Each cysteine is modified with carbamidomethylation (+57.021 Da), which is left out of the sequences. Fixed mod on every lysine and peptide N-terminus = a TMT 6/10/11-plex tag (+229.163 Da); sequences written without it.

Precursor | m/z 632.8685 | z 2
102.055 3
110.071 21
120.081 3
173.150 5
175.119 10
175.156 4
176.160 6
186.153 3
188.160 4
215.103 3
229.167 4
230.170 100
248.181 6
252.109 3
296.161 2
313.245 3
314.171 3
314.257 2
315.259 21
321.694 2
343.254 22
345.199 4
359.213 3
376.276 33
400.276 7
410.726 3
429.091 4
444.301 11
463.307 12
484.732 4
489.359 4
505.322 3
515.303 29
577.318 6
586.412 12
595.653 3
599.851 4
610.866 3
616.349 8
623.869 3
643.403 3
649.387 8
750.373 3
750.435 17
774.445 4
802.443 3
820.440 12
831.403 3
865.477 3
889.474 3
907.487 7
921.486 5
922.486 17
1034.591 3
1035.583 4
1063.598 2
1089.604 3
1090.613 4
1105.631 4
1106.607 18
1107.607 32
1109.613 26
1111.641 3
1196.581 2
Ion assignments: 376.28 [y1 +K], 463.31 [y2 +S], 649.39 [y3 +W], 750.44 [y4 +T], 922.49 [y6 +GD], 343.25 [b1 +I], 400.28 [b2 +G], 515.30 [b3 +D], 616.35 [b4 +T], 315.26 [a1], 623.87 [parent-H2O++], 230.17 [tag ion]
Top hit: IGDTWSK [high]
Modified residues: only the fixed ones
Error: -0.3 ppm
Share of listed intensity explained: 48%
Bond coverage: 6 of 6
Order not shown by the fragments: none

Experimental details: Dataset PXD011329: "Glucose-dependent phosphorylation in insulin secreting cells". The sample originates from Rattus norvegicus. Sample details: strain: INS-1E; material: cell lysate; medium: Krebs-Ringer bicarbonate HEPES buffer; multiplexed conditions: high glucose 16.7 mM and low glucose 2.5 mM at 5, 30 and 60 min. Cleavage enzyme: trypsin. Which instrument? LTQ Orbitrap Elite.